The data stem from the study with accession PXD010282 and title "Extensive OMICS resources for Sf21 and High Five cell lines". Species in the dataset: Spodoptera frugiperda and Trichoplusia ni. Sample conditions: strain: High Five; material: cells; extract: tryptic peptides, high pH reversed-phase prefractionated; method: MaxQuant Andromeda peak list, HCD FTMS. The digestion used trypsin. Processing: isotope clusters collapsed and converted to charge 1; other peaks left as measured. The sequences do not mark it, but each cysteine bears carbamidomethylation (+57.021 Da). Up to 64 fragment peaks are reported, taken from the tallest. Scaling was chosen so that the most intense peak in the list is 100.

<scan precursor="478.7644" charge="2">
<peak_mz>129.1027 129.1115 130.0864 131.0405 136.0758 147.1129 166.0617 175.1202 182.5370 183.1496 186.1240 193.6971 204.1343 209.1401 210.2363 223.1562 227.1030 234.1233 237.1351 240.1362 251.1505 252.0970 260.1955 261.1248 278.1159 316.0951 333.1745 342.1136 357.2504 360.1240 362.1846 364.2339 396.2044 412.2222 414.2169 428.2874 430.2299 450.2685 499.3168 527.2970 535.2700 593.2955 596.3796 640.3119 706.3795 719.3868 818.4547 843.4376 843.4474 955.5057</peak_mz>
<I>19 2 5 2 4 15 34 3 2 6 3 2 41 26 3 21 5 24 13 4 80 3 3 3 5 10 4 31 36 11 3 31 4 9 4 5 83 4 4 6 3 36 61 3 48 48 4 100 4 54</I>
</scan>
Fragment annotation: 129.1027 (y1-H2O), 130.0864 (y1-NH3), 136.0758 (Y immonium), 147.1129 (y1), 186.1240 (y2-H2O), 204.1343 (y2), 223.1562 (a2), 227.1030 (internal PE), 251.1505 (b2), 261.1248 (internal YP), 333.1745 (y3), 364.2339 (b3), 412.2222 (y4-H2O), 414.2169 (internal HLY), 430.2299 (y4), 527.2970 (b4), 593.2955 (y5), 706.3795 (y6), 843.4376 (y7)
Call: IHLYPEGK [99%]
Modified residues: none
Calculated monoisotopic mass: 955.5127 Da
Error: +1.6 ppm
Bonds covered: 7 of 7
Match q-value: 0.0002
Measured neutral mass: 955.514 Da
Stretches of unproven order: none